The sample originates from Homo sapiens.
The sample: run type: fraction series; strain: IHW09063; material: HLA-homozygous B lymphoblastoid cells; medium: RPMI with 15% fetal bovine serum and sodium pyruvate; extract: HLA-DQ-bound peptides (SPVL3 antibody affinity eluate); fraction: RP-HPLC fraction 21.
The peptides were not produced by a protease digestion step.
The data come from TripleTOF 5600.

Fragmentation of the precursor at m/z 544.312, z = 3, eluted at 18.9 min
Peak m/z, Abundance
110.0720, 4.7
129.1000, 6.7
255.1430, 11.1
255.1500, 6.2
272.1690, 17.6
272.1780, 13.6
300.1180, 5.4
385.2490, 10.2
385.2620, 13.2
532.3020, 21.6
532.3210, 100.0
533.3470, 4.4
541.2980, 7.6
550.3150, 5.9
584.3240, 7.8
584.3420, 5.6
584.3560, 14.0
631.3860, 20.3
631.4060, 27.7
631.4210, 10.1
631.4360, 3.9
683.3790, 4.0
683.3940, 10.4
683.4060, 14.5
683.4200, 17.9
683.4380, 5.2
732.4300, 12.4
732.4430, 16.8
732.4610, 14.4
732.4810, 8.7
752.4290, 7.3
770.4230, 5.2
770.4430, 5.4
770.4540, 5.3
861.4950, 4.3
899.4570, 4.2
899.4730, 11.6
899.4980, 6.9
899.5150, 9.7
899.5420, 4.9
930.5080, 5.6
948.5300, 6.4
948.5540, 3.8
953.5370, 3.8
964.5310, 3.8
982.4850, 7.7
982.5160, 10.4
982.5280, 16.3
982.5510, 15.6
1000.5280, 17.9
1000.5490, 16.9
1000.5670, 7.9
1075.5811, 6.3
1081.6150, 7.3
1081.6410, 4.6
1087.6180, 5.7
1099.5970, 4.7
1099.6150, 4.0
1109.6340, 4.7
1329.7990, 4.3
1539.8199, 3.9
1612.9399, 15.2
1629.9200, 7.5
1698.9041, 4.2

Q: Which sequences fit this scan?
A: KPVTTGVSETVFLPR (0.99)

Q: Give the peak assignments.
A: y4 532.32, y5 631.39, b10 1000.53, y2 272.17, y6 732.44, b7 683.41, y3 385.26, b9 899.47, y2-NH3 255.14, b10-H2O 982.52, b11-H2O++ 541.30, b11-H2O 1081.62, b8-H2O 752.43, y8 948.53, b5-H2O++ 255.15, b11++ 550.32, y10-NH3 1087.62, y8-H2O 930.51, b6 584.34, b8 770.44, b11 1099.60, y7 861.50

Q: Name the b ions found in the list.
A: b6, b7, b8, b9, b10 and b11.